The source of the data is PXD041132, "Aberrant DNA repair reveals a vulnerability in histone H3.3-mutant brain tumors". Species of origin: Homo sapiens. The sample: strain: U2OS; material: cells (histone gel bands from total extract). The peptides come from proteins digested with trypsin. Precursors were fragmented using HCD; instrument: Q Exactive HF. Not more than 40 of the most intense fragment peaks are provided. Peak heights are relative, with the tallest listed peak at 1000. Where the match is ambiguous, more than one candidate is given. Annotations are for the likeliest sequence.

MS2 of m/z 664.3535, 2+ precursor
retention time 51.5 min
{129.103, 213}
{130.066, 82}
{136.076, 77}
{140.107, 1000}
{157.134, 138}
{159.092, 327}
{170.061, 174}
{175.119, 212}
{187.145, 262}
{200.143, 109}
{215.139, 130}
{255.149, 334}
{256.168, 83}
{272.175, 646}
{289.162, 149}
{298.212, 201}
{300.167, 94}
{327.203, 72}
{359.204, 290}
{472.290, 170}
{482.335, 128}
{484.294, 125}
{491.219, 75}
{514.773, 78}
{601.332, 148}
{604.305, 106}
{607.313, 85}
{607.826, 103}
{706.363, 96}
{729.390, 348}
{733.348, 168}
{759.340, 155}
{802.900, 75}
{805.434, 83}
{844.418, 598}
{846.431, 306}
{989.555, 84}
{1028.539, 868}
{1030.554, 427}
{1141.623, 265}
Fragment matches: 175.12 y1; 272.18 y2; 359.20 y3; 472.29 y4; 601.33 y5; 729.39 y6; 844.42 y7; 1028.54 y8; 514.77 y8²⁺; 1141.62 y9; 484.29 b3; 255.15 y2-NH3; 298.21 int LK(+56.03); 159.09 Imm-W
Match: WLK(+56.03)DQELSPR [90%]
PTMs: propionylation on K3
Formula: C60H94N16O18
Theoretical neutral mass: 1326.6932 Da
Error: -0.6 ppm
Matched intensity: 51%
Order not fixed by the main ion series: none